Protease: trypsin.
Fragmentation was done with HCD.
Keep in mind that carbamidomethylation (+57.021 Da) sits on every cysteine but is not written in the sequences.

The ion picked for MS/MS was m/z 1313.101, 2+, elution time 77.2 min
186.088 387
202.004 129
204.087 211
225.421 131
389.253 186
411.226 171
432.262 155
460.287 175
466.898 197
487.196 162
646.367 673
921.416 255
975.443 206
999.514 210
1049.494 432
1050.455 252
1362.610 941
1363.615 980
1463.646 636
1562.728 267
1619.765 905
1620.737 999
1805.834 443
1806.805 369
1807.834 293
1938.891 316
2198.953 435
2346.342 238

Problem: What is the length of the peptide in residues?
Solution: It contains 22 residues.

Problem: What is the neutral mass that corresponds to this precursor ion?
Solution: 2624.187 Da, which is the difference m/z − 1.00728 multiplied by 2.

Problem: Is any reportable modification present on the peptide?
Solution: No, nothing to report.

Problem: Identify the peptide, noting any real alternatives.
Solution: GQLQFDMWGVTPTDQCDWATLR (confidence 99%)

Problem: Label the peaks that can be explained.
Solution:
389.253 y_3
460.287 y_4
646.367 y_5
921.416 y_7
1049.494 y_8
1362.610 y_11
1463.646 y_12
1562.728 y_13
1619.765 y_14
1805.834 y_15
2198.953 y_18
186.088 b_2
1363.615 y_11 M+1

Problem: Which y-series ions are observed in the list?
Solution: y3, y4, y5, y7, y8, y11, y12, y13, y14, y15 and y18.

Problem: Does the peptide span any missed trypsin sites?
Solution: Zero missed sites.